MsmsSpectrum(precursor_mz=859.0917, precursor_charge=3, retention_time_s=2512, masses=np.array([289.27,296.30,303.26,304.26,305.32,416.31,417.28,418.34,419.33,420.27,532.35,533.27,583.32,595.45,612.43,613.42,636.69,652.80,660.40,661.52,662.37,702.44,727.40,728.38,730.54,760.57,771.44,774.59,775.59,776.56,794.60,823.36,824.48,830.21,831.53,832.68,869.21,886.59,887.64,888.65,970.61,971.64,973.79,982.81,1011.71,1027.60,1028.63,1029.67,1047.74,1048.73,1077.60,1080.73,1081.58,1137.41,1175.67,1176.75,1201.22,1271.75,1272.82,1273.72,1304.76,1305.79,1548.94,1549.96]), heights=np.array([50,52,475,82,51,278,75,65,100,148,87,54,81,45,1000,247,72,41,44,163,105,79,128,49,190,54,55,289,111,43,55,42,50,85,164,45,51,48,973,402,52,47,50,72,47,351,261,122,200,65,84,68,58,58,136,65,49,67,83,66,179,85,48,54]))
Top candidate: (+304.21)-NIELIC(+57.02)QEN(+0.98)EGENDPVLQR
Confidence in the match: leaning, 70%
Next best: (+304.21)-NIELIC(+57.02)QENEGEN(+0.98)DPVLQR [doubtful, 20%]
Same sequence; the site is what is uncertain.
Protein match: Microtubule-associated protein RP/EB family member 1 (Mapre1, Q66HR2)
Observed mass: 2574.253 Da
Fragment matches, taking the likeliest candidate: 303.26 = y2; 416.31 = y3; 417.28 = y3 M+1; 419.33 = b1; 532.35 = b2; 595.45 = y5-NH3; 612.43 = y5; 613.42 = y5 M+1; 661.52 = b3; 727.40 = y6; 728.38 = y6 M+1; 774.59 = b4; 775.59 = b4 M+1; 794.60 = b11-H2O^2+; 824.48 = y7-NH3; 887.64 = b5; 888.65 = b5 M+1; 970.61 = y8; 1027.60 = y9; 1028.63 = y9 M+1; 1047.74 = b6; 1048.73 = b6 M+1; 1080.73 = b16^2+; 1175.67 = b7; 1176.75 = b7 M+1; 1201.22 = b18^2+; 1271.75 = y11; 1304.76 = b8; 1305.79 = b8 M+1; 1548.94 = b10; 1549.96 = b10 M+1

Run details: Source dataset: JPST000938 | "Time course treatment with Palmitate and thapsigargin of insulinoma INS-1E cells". The sample derives from Rattus rattus. The sample was digested using trypsin. The fragmentation method was CID, and the measurements were made on LTQ Orbitrap Velos. MS2 resolution: low (0.5 m/z tolerance).